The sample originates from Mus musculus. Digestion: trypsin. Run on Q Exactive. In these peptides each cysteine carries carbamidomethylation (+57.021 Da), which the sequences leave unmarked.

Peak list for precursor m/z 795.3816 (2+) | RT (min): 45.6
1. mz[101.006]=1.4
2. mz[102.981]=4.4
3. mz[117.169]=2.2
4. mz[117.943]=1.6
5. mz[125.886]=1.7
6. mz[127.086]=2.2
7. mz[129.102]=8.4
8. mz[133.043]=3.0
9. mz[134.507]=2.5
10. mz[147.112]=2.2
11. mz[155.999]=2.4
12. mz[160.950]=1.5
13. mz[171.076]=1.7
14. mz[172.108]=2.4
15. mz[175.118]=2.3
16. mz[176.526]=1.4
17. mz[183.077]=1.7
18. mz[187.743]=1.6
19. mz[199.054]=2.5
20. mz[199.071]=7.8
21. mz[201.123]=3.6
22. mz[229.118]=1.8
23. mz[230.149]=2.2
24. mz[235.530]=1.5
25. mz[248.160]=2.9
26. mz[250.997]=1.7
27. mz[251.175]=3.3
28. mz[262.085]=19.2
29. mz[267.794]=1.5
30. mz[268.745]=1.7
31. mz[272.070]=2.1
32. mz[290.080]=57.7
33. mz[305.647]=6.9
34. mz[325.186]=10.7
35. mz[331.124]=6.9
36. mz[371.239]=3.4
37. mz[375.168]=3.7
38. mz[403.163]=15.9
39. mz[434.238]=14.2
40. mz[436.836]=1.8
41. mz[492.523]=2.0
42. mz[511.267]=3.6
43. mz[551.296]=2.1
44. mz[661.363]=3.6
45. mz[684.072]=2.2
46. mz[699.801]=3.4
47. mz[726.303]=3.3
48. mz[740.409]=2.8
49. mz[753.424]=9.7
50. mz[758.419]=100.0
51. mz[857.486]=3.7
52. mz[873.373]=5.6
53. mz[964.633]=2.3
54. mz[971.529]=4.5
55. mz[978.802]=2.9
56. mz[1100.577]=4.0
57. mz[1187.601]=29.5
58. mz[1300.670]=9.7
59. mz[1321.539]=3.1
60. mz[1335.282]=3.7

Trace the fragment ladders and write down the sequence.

Converting the precursor at m/z 795.3816 (2+) to neutral mass gives 1588.749 Da.

y ladder, read from the C-terminal end, beginning with water plus a proton (19.018):
y1 147.112: +128.094 = K
y2 248.160: +101.048 = T
y3 434.238: +186.078 = W
y5 661.363: +227.125 = possibly A + R, or L/I + N, or Q + V
y6 758.419: +97.056 = P
y7 857.486: +99.067 = V
y8 971.529: +114.043 = N
y9 1100.577: +129.048 = E
y10 1187.601: +87.024 = S
Mass difference, last y ion to MH+: 402.15 = residues not identified by this step

Starting from a proton (1.007), the b series reads from the N-terminus:
b2 290.080: +289.073 = possibly C(+57.02) + E
b3 403.163: +113.083 = L/I

The steps fix [289.073 Da]LSENVP[227.125 Da]WTK, where a mass stands for residues that they leave open. L is written for L/I.

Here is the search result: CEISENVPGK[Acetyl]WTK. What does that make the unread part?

289.073 = C[Carbamidomethyl]E (calculated 289.073)
227.125 = GK[Acetyl] (calculated 227.127)
Total: 1588.756 Da calculated, 1588.749 Da from the precursor.

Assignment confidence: 99%
Labelled peaks: {"147.11": "y1", "248.16": "y2", "434.24": "y3", "661.36": "y5", "758.42": "y6", "857.49": "y7", "971.53": "y8", "1100.58": "y9", "1187.60": "y10", "290.08": "b2", "403.16": "b3", "129.10": "y1-H2O", "230.15": "y2-H2O", "740.41": "y6-H2O", "272.07": "b2-H2O", "133.04": "a1", "262.09": "a2", "375.17": "a3", "201.12": "internal IS", "325.19": "internal PGK[Acetyl]", "331.12": "internal SEN", "511.27": "internal PGK[Acetyl]W"}